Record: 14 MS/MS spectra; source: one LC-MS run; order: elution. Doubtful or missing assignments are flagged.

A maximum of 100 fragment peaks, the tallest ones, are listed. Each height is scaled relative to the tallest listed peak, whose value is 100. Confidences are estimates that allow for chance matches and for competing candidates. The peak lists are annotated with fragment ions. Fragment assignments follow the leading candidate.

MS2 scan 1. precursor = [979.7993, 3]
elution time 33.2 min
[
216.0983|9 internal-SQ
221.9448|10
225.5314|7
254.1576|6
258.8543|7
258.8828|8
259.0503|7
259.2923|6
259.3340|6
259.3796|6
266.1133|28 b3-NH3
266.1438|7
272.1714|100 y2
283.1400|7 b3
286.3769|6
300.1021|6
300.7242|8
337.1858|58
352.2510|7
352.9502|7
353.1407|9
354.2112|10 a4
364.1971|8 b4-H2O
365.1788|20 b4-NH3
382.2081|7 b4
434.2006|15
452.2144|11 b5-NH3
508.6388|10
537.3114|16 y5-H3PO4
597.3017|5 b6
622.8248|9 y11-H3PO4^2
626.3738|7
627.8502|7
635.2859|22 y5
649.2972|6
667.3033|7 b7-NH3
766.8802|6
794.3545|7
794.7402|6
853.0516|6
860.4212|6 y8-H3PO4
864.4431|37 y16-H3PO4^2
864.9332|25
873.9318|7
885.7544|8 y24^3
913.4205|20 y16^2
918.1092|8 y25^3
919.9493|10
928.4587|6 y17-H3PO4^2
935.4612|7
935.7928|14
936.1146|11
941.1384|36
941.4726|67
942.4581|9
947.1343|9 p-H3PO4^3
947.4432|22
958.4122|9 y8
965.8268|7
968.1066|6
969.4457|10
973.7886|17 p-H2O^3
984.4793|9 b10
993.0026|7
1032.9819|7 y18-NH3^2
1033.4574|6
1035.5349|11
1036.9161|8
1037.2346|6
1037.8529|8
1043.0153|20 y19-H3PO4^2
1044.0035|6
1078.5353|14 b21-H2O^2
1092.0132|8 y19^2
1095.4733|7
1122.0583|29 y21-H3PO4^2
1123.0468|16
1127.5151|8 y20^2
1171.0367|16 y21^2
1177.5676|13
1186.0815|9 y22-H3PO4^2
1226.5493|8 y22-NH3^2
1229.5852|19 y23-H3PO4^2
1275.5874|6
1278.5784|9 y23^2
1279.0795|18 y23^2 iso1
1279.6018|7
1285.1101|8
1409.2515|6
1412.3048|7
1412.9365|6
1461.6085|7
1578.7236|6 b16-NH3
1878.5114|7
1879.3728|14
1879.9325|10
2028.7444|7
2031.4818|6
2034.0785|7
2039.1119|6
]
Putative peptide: QGPVSQSATQQPVTADKQQGHEPVS[Phospho]PR, probable, 90%
Precursor error: -0.6 ppm
Bond coverage: 11 of 26
Source protein: WW domain-containing adapter protein with coiled-coil (WAC, Q9BTA9)

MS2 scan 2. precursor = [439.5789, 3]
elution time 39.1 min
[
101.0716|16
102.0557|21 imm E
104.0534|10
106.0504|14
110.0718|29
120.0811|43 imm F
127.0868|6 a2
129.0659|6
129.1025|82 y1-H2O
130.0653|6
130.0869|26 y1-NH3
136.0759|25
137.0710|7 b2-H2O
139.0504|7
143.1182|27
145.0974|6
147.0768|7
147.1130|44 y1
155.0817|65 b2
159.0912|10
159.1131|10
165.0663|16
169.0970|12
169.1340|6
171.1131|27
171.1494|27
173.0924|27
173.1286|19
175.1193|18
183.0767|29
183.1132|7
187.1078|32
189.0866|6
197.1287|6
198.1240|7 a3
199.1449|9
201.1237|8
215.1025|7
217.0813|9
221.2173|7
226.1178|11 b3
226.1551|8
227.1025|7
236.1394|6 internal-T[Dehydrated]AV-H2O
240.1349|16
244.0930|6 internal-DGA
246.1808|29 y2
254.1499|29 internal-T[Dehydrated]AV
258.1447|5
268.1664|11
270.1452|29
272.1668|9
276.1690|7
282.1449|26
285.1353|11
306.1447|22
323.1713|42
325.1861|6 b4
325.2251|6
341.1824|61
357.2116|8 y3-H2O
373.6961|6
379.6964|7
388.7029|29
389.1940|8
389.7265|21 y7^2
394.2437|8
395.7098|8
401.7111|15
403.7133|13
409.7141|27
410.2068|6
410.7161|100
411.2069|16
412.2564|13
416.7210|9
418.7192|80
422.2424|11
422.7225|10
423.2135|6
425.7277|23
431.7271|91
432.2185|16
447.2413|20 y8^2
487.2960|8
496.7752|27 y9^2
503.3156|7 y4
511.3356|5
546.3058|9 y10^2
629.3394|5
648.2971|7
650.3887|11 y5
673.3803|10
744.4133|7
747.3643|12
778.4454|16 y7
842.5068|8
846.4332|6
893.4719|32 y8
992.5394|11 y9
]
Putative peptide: AT[Dehydrated]AVVDGAFKEVK, probable, 85%
Precursor error: +1.0 ppm
Bond coverage: 9 of 12
Source protein: Peroxiredoxin-2 (PRDX2, P32119)

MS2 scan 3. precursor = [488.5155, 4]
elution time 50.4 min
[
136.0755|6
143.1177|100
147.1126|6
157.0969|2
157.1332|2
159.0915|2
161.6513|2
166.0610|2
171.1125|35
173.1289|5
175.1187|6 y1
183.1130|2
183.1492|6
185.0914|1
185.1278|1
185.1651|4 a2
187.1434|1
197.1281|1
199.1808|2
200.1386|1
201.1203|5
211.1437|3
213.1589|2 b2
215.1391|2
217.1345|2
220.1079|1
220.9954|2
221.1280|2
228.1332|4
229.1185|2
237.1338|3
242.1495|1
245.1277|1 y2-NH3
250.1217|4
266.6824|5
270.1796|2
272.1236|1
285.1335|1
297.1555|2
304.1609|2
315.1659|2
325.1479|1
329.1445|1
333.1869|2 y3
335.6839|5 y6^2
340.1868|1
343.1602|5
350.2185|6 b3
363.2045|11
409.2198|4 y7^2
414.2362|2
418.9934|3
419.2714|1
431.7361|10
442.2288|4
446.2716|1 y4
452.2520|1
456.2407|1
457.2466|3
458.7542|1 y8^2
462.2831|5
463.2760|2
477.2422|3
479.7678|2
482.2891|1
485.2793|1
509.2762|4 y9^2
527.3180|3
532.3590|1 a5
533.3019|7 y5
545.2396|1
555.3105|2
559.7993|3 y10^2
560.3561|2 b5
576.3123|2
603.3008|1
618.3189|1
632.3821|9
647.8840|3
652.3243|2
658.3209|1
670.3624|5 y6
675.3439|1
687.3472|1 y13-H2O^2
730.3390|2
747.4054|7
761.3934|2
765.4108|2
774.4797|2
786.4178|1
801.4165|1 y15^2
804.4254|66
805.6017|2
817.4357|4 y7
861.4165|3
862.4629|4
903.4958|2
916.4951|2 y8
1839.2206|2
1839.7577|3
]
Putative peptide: LVHPIEGSTTVFHSLASR, probable, 90%
Precursor error: +0.3 ppm
Bond coverage: 12 of 17
Source protein: Fatty acid synthase (FASN, P49327)

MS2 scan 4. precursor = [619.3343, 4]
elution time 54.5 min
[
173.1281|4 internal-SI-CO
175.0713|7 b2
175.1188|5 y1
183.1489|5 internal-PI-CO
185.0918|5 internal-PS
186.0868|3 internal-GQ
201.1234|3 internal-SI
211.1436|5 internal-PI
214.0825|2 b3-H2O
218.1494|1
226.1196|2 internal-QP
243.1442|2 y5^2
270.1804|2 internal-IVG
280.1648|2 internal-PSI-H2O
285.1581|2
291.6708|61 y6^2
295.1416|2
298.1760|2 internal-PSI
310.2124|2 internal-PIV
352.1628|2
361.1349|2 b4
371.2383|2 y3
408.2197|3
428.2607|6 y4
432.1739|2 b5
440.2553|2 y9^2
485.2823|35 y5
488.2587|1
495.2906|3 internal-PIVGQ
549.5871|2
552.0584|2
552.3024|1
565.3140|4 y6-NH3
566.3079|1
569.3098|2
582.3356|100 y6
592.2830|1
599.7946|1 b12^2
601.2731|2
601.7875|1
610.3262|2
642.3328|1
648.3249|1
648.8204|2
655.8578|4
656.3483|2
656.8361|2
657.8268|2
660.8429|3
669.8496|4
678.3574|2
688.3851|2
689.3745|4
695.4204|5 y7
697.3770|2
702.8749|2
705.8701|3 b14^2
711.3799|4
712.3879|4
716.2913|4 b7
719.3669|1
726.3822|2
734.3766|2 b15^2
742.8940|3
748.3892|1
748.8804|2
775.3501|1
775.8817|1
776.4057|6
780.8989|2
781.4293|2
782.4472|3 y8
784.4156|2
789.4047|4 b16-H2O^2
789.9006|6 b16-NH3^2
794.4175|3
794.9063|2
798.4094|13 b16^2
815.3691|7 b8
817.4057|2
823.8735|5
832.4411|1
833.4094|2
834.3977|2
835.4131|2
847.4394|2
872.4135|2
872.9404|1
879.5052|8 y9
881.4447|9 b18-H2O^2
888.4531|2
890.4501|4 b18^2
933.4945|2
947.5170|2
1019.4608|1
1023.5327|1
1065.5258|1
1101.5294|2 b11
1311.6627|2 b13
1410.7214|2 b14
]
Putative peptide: SSGEAFHVGKTPIVGQPSIPGGPVR, secure, 99%
Precursor error: +0.1 ppm
Bond coverage: 18 of 24
Source protein: Alpha-2-HS-glycoprotein (AHSG, P12763)

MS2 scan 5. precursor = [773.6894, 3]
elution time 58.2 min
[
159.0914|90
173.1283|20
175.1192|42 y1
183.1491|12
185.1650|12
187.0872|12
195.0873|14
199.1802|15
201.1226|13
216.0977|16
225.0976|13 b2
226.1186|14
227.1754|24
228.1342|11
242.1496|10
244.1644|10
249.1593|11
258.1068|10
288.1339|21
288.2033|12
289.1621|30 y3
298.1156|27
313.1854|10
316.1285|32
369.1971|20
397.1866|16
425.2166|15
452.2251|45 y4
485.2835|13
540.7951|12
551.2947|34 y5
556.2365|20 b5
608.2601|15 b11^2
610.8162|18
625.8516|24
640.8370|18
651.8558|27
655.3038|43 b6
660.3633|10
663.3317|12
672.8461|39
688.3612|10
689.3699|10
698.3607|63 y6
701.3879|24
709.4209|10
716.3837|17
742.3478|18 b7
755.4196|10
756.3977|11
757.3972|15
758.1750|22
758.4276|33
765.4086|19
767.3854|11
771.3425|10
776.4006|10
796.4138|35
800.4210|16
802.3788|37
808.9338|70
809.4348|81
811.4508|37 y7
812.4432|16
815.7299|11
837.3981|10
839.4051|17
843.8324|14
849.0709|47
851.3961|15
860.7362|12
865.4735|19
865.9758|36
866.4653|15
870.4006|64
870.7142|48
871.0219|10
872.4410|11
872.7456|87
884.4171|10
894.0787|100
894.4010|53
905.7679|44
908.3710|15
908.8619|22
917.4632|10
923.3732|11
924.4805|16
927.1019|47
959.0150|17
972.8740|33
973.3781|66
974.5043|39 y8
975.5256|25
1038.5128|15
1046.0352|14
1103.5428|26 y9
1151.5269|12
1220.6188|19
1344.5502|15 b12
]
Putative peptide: HSTTEVSCQNQEYLFVYGGR at M+1, secure, 98%
Bond coverage: 12 of 19
Source protein: tRNA wybutosine-synthesizing protein 4 (LCMT2, O60294)

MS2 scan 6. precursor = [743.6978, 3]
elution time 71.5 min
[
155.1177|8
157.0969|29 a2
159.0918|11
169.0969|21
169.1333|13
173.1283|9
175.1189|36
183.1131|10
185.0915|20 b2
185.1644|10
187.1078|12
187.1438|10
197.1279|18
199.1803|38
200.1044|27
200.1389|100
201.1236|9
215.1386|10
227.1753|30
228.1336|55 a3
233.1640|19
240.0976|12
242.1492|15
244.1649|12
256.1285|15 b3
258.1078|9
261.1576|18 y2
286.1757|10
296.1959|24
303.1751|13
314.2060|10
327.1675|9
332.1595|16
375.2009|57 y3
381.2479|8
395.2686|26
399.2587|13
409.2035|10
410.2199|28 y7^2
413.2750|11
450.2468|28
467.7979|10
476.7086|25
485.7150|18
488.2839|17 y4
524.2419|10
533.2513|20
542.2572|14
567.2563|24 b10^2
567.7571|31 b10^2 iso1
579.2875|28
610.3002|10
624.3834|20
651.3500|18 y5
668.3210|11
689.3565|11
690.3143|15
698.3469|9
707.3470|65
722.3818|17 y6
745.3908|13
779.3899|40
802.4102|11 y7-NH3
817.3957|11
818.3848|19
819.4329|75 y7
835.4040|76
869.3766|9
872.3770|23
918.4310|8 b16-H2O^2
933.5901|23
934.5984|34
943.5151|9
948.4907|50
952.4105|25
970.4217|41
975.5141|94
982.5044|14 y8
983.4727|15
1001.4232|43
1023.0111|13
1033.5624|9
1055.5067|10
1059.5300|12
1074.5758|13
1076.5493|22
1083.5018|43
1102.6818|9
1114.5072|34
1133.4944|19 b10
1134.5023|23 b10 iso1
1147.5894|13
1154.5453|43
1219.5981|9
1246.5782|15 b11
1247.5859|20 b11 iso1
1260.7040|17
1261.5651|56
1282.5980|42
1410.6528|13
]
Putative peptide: SPADQDRFICIYPAYLNNK at M+1, secure, 99%
Bond coverage: 10 of 18
Source protein: Signal recognition particle 19 kDa protein (SRP19, P09132)

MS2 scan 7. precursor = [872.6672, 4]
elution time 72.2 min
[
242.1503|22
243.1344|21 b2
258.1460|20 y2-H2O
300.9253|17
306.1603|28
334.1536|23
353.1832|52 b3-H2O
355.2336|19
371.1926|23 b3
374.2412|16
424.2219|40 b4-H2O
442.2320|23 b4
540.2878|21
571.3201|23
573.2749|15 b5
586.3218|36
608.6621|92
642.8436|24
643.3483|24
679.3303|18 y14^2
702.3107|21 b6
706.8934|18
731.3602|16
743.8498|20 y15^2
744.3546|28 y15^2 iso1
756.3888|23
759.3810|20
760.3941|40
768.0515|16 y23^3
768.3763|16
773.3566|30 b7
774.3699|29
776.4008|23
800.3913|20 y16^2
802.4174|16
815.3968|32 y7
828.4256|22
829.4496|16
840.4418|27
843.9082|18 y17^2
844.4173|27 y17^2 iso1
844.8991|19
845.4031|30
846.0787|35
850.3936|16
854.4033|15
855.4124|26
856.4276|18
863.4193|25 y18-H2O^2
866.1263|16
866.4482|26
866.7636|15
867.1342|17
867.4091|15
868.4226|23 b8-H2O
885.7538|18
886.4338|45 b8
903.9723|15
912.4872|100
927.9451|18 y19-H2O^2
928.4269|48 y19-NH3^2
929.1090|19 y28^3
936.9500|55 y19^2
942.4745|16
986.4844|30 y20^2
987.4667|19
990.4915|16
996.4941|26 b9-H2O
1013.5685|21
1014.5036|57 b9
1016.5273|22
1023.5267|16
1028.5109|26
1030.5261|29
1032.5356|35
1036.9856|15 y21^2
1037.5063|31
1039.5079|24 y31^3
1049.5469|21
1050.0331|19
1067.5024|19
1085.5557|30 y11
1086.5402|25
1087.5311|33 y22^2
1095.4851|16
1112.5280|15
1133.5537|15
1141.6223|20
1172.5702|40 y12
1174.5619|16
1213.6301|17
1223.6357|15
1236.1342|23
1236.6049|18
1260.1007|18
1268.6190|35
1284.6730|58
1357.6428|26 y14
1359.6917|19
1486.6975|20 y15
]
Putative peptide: ELQAMEALQNGQTTVEGSIEGQSAGAASHAMIEK at M+1, probable, 90% / ELQAMEALQN[Deamidated]GQTTVEGSIEGQSAGAASHAMIEK, outside chance, 10%
Bond coverage: 20 of 33
Source protein: RING finger protein unkempt homolog (UNK, Q9C0B0)

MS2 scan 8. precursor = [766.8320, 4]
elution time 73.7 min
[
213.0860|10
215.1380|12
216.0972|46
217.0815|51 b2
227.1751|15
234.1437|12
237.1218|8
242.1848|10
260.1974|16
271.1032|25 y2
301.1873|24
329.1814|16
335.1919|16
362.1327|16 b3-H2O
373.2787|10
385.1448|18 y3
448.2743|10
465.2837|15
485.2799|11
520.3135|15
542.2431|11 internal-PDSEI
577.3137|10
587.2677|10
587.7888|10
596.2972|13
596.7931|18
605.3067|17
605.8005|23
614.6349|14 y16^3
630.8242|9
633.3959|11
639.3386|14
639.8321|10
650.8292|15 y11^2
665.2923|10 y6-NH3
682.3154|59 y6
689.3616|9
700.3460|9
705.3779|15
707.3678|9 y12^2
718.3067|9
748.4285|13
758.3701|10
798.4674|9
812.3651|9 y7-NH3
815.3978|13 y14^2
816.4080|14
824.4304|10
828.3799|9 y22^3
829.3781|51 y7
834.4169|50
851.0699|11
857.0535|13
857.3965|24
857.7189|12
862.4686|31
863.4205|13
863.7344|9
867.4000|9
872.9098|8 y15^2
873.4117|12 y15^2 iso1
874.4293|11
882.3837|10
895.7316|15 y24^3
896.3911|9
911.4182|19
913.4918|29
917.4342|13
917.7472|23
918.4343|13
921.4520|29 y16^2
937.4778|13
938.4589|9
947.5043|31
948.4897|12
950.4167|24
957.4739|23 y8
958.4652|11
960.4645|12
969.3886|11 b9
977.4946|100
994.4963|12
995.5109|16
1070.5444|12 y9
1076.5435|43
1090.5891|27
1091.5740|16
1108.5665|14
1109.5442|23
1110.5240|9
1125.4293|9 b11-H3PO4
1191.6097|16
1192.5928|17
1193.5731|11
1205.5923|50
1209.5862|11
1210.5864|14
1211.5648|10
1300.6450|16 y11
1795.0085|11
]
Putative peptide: DTYSDRSGSSS[Phospho]PDSEITELKFPSINHD, favoured, 65% / DTYSDRSGSS[Phospho]SPDSEITELKFPSINHD, outside chance, 25%
Source protein: CTP synthase 1 (CTPS1, P17812)

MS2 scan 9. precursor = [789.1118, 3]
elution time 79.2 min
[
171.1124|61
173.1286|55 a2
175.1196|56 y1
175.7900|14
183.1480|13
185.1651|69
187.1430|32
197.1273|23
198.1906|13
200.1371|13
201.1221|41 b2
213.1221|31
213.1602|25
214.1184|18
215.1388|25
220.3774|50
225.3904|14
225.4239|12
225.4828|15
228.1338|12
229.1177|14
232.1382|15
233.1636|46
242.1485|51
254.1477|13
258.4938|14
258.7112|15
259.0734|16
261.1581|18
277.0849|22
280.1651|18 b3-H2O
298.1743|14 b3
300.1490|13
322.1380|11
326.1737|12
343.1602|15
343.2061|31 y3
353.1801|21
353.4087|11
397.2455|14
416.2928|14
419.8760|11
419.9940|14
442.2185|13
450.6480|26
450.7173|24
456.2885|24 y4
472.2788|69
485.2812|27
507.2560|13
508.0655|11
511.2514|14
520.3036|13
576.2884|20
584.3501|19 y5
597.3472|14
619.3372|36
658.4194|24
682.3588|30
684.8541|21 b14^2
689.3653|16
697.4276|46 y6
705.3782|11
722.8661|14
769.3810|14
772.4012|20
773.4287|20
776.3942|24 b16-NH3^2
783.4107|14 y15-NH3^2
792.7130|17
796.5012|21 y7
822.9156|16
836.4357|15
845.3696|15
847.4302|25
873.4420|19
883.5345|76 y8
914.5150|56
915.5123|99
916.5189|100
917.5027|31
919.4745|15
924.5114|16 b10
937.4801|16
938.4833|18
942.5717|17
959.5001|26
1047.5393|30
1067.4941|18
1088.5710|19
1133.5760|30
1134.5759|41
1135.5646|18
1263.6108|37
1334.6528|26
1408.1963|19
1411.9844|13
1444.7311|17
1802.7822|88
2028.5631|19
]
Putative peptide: SIPLRGSAAALCNNLSVLQLPAR at M+1, secure, 99%
Bond coverage: 11 of 22
Source protein: WD repeat-containing protein 54 (WDR54, Q9H977)

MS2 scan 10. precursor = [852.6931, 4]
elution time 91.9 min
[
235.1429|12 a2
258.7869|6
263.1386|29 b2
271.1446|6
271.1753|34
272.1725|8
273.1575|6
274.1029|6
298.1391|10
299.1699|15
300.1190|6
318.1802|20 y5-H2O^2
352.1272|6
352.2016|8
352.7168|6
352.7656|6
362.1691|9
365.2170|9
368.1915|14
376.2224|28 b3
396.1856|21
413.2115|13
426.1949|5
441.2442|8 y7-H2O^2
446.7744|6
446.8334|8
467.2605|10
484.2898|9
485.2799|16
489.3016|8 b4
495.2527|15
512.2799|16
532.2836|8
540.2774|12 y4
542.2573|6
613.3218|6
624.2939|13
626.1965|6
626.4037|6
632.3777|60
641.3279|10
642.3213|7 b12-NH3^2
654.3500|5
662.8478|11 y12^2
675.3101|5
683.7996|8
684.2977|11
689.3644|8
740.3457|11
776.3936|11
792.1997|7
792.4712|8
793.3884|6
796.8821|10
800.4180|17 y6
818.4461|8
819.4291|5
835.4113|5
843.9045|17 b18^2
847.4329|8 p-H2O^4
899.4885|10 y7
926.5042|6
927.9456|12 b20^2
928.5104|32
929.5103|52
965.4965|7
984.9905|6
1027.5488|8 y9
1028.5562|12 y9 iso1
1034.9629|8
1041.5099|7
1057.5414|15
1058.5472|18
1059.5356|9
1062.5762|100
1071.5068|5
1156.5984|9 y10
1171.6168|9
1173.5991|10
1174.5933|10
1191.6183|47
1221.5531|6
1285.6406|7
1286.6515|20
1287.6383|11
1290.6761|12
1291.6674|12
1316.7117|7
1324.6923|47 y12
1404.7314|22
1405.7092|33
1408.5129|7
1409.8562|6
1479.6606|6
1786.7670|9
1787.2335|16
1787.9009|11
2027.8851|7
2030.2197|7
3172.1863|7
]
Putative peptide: VYLLPDGREEGAGGSAGGPALLPAEGAVFLTTYR at M+3, probable, 90%
Bond coverage: 11 of 33
Source protein: Myotubularin-related protein 5 (SBF1, O95248)

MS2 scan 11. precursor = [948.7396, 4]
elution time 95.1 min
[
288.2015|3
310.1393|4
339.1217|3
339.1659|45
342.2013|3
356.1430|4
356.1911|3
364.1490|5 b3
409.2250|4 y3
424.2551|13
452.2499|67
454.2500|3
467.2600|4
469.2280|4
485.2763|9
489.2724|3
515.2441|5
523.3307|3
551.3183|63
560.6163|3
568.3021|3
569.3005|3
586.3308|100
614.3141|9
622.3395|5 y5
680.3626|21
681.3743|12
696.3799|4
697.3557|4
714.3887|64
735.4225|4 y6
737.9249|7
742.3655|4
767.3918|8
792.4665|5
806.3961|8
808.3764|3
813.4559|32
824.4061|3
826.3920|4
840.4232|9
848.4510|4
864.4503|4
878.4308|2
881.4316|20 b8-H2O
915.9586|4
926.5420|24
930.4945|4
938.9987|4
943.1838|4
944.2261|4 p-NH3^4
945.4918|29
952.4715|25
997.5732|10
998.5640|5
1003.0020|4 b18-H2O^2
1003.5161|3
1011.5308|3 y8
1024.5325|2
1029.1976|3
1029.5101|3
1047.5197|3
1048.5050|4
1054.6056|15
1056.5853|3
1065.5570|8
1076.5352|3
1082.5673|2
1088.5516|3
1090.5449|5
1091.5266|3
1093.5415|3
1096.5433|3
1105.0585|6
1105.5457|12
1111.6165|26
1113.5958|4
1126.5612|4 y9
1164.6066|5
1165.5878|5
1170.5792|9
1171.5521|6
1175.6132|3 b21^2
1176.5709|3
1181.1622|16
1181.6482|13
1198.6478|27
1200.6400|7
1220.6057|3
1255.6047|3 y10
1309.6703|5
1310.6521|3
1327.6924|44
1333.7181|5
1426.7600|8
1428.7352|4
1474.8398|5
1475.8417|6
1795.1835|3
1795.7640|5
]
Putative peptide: SEFILDPPKPKPPAWFN[Deamidated]GILTWEDFELVNPHR at M+1, uncertain, 60% / SEFILDPPKPKPPAWFNGILTWEDFELVNPHR at M+2, outside chance, 15%

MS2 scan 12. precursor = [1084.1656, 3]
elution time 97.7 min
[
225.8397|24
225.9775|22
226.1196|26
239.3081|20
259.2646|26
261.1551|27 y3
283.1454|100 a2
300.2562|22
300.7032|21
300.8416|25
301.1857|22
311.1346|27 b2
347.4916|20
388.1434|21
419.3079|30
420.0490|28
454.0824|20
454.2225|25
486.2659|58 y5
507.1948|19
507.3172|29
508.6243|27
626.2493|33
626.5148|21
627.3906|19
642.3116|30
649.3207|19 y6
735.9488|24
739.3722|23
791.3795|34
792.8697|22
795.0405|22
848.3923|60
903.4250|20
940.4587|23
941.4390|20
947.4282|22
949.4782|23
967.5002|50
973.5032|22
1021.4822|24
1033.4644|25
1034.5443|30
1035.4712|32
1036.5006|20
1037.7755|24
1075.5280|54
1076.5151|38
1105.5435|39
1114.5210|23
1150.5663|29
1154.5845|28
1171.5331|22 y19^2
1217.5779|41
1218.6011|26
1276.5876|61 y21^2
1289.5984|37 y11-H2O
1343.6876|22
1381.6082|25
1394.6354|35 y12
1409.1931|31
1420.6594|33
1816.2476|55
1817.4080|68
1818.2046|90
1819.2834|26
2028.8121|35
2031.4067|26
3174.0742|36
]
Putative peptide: FYTGNDPLDVWDRYISWTEQNYPQGGK at M+1, uncertain, 45% / FYTGN[Deamidated]DPLDVWDRYISWTEQNYPQGGK, outside chance, 15%

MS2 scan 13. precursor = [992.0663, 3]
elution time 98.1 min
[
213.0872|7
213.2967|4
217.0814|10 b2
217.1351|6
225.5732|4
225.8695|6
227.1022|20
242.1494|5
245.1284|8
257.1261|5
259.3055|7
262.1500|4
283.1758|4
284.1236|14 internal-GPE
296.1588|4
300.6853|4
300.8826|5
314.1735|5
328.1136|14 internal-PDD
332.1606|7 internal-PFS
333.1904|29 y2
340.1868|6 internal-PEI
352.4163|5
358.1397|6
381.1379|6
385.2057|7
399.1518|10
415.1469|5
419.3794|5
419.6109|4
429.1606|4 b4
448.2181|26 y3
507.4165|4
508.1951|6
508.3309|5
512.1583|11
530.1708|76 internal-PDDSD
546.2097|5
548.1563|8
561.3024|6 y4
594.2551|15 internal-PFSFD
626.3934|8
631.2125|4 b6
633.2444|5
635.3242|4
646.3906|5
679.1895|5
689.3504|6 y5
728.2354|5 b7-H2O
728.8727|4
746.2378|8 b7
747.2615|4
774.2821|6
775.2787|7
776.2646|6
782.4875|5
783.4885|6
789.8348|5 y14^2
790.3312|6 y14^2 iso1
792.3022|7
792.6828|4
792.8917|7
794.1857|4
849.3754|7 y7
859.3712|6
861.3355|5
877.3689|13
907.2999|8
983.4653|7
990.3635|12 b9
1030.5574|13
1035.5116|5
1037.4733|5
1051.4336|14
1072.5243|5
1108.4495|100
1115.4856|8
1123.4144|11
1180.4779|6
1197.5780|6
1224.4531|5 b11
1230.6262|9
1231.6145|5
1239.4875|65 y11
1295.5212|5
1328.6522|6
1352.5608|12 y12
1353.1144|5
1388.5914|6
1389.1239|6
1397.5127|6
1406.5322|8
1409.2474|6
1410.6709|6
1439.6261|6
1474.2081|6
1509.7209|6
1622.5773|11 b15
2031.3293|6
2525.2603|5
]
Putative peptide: SEPDDSDPFSFDGPEIM[Oxidation]GCT[Dehydrated]GCQIDWK, probable, 85%
Precursor error: -0.3 ppm
Bond coverage: 14 of 26
Source protein: Nucleosome assembly protein 1-like 1 (NAP1L1, P55209)

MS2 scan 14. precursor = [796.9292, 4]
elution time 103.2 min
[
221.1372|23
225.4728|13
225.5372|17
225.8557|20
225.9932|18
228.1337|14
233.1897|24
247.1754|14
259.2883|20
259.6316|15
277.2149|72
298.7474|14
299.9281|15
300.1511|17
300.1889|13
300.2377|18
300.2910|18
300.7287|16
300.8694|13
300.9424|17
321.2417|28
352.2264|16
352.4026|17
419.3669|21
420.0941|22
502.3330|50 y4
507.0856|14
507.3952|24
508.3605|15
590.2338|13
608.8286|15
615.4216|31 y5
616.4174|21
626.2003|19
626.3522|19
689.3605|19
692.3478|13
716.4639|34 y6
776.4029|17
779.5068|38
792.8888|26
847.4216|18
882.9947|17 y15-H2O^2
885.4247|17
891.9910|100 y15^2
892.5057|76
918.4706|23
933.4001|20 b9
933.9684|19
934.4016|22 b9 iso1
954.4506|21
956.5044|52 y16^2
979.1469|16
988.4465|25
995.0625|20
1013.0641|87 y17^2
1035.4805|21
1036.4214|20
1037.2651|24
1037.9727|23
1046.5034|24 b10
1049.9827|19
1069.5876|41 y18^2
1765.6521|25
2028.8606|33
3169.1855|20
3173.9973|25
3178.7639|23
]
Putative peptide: GVSFDQANNLLIEPARIEEEELTLTILR at M+1, probable, 90%
Bond coverage: 8 of 27
Source protein: Protein scribble homolog (SCRIB, Q14160)

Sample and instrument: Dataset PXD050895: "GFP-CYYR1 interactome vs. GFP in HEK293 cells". Species: Homo sapiens. The study asks which proteins interact with the previously uncharacterised protein CYYR1. HEK293 cells were transfected with GFP-CYYR1 or GFP alone, and lysates were purified on GFP-Trap resin and compared by label-free quantitative proteomics, with five biological replicates per condition. Conditions of this sample: strain: HEK293; material: cell lysate; extract: GFP-Trap affinity pull-down. The protease here was trypsin. Instrument: Q Exactive HF-X, HCD.